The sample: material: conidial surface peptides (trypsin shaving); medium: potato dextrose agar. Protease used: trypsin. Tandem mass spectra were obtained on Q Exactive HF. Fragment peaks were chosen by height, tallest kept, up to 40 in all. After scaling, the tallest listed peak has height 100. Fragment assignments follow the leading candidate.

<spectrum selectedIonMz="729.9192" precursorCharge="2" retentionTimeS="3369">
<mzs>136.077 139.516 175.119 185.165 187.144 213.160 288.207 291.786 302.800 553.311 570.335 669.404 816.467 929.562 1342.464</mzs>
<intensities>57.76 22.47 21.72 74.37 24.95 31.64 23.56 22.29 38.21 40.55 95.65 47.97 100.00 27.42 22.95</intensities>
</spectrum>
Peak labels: 175.119: y1, 570.335: y5, 669.404: y6, 816.467: y7, 929.562: y8, 213.160: b2, 553.311: y5-17, 185.165: a2
Candidate: IVTDTIFVPANIR, 0.99
Modified residues: none
Chemical formula: C67H111N17O19
Calculated mass: 1457.8242 Da
Precursor mass error: -0.3 ppm
Matched intensity: 67%
Cleavages seen: 6 of 12
Peptide ends: one end was not made by the enzyme